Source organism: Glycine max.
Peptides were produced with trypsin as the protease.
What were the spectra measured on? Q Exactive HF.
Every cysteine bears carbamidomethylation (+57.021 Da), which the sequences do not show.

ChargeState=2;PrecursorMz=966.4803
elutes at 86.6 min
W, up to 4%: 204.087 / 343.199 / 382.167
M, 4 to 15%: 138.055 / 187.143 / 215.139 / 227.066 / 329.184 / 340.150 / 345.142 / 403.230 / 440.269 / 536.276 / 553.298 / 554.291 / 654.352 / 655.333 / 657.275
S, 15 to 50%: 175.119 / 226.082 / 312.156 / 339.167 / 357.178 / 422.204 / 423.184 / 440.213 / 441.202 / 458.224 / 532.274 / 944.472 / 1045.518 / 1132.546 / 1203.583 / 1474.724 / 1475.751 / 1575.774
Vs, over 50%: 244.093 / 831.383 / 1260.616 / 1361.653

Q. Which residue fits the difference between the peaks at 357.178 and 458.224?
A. The gap comes to 101.046. The residue that fits is threonine (T), residue mass 101.048.

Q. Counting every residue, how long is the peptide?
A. Residues: 18.

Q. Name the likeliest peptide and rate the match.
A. QDITITGASTLPSDEVER (prob. 0.99)

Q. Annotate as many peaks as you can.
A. 175.119 [y1], 403.230 [y3], 532.274 [y4], 831.383 [y7], 944.472 [y8], 1045.518 [y9], 1132.546 [y10], 1203.583 [y11], 1260.616 [y12], 1361.653 [y13], 1474.724 [y14], 1575.774 [y15], 244.093 [b2], 357.178 [b3], 458.224 [b4], 226.082 [b2-H2O], 227.066 [b2-NH3], 339.167 [b3-H2O], 340.150 [b3-NH3], 440.213 [b4-H2O], 441.202 [b4-NH3], 553.298 [b5-H2O], 654.352 [b6-H2O], 655.333 [b6-NH3], 329.184 [a3], 187.143 [internal IT-CO], 215.139 [internal IT], 343.199 [internal ITGA], 657.275 [internal PSDEVE]

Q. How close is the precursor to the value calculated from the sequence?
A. We calculate m/z 966.4815, so the error is -1.2 ppm.

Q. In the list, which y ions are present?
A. y1, y3, y4, y7, y8, y9, y10, y11, y12, y13, y14 and y15.

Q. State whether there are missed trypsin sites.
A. No, none.